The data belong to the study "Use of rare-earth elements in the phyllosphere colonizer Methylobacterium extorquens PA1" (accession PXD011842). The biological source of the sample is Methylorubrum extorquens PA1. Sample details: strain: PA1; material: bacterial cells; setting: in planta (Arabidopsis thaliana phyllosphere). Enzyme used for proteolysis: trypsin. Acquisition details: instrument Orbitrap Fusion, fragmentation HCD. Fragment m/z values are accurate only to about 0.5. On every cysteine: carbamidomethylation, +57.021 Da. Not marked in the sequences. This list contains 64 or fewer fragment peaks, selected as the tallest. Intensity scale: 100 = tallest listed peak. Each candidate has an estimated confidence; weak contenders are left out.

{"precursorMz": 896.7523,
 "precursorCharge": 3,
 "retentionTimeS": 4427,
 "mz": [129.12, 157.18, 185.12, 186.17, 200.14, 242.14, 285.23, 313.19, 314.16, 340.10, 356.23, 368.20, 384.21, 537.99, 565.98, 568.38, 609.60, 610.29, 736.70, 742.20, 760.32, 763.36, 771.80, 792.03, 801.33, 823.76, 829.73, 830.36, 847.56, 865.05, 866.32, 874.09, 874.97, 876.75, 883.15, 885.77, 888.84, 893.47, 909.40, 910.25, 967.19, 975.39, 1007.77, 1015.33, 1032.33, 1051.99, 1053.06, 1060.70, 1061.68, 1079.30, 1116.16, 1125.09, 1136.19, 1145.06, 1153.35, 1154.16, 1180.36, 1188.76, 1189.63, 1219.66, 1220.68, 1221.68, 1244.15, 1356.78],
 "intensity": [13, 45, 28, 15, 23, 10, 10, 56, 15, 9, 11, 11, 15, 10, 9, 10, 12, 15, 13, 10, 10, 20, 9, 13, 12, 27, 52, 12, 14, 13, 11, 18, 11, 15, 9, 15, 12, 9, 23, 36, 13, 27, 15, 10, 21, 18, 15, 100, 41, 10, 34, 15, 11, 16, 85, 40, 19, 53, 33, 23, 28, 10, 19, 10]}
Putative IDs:
#1 ALQAGQGNMAQFDHPDLGGFGQWSR | 99%
Mods: none
Molecular formula: C117H170N36O36S
Theoretical neutral mass: 2687.2299 Da
Bonds covered: 11 of 24
Residues whose order the peaks leave open: A1-L2, G5-Q6, Q11-F12, P15-R25
Peaks accounted for: y11 (1219.66); y11 2+ (610.29); y12 (1356.78); y13 2+ (736.70); y15 2+ (874.09); y16 2+ (909.40); y17 2+ (975.39); y18 2+ (1032.33); y19 2+ (1060.70); y21 2+ (1153.35); y22 2+ (1188.76); b2 (185.12); b3 (313.19); b4 (384.21); b12 2+ (609.60); a4 (356.23); a2 or y1-H2O (157.18); a3 or b6 2+ (285.23)